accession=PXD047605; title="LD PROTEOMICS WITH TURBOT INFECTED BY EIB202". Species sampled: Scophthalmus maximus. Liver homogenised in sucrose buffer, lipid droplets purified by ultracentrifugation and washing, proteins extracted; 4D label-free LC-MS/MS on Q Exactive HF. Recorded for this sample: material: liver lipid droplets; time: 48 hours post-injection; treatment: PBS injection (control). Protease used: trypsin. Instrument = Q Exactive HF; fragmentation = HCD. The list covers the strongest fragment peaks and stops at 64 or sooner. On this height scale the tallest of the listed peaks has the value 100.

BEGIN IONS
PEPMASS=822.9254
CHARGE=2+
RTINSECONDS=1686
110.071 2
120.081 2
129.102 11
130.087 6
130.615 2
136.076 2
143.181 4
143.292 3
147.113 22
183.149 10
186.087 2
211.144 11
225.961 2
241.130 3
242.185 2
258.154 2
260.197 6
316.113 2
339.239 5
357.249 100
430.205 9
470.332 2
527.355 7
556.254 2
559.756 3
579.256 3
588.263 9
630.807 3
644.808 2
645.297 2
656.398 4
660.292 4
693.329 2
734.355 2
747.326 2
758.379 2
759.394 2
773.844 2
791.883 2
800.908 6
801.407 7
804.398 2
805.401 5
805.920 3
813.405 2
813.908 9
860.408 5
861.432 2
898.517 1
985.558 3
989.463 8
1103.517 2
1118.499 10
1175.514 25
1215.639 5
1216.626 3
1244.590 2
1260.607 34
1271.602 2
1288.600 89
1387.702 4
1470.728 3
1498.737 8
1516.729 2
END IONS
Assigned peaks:
* 147.113 = y1 +K
* 260.197 = y2 +L
* 357.249 = y3 +P
* 470.332 = y4 +I
* 527.355 = y5 +G
* 656.398 = y6 +E
* 898.517 = y8 +LE
* 985.558 = y9 +S
* 1215.639 = y11 +TE
* 1387.702 = y13 +GD
* 258.154 = b2 +TR
* 430.205 = b4 +GD
* 660.292 = b6 +TE
* 747.326 = b7 +S
* 860.408 = b8 +L
* 989.463 = b9 +E
* 1118.499 = b10 +E
* 559.756 = b10^2
* 1175.514 = b11 +G
* 588.263 = b11^2
* 1288.600 = b12 +I
* 644.808 = b12^2
* 693.329 = b13^2 +P
* 1498.737 = b14 +L
* 129.102 = y1-18
* 130.087 = y1-17
* 242.185 = y2-18
* 339.239 = y3-18
* 241.130 = b2-17
* 579.256 = b11-18^2
* 1260.607 = a12
* 813.908 = precursor-18^2
* 183.149 = int(IP-28)
* 211.144 = int(IP)
* 316.113 = int(EEG)
Proposed peptide: TRGDTESLEEGIPLK - 99%
PTMs: none; Molecular formula: C69H117N19O27; Mass error: -0.2 ppm; Intensity explained: 85%; Bond coverage: 11 of 14; Organism: Scophthalmus maximus; Neutral mass: 1643.836 Da